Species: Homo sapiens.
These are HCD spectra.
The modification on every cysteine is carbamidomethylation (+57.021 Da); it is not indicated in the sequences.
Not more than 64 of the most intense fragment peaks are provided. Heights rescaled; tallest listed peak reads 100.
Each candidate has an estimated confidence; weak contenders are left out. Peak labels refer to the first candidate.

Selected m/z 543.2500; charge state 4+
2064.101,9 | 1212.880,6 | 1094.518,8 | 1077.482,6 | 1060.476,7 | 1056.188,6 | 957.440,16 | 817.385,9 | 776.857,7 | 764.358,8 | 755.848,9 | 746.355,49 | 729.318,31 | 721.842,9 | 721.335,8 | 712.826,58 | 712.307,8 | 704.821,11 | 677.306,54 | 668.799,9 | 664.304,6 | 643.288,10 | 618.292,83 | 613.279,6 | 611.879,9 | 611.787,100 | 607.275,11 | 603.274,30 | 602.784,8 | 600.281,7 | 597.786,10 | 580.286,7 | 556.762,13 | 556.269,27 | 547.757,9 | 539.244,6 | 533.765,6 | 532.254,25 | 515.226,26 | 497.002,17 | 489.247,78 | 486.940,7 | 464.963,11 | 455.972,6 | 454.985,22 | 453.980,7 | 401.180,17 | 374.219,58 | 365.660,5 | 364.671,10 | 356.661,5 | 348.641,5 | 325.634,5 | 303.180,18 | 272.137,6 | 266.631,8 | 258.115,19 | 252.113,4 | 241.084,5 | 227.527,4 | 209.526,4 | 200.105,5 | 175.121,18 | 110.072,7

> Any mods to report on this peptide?
Negative.

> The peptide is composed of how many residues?
Its length is 18 residues.

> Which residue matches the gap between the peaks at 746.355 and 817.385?
The residue mass of alanine (A) is 71.037, which matches the gap of 71.030.

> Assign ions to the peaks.
imm(H) at 110.072 | y1 at 175.121 | AQ internal at 200.105 | NH internal at 252.113 | b4 2+ at 258.115 | b2 at 272.137 | y2 at 303.180 | b6-H2O 2+ at 356.661 | y6-H2O 2+ at 364.671 | b6 2+ at 365.660 | y3 at 374.219 | b3 at 401.180 | y4 at 489.247 | b4 at 515.226 | b9-NH3 2+ at 539.244 | b9 2+ at 547.757 | y5-H2O at 600.281 | b10-H2O 2+ at 602.784 | b10-NH3 2+ at 603.274 | y10 2+ at 607.275 | b10 2+ at 611.787 | y5 at 618.292 | b5 at 643.288 | y11 2+ at 664.304 | b11-NH3 2+ at 668.799 | b11 2+ at 677.306 | b6-H2O at 712.307 | b12 2+ at 712.826 | y6-NH3 at 729.318 | y6 at 746.355 | y13-NH3 2+ at 755.848 | y13 2+ at 764.358 | b13 2+ at 776.857 | y7 at 817.385 | b8 at 957.440 | b9-NH3 at 1077.482 | b9 at 1094.518

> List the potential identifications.
  RDENQSINHQMAQEDAQR (confidence 0.99)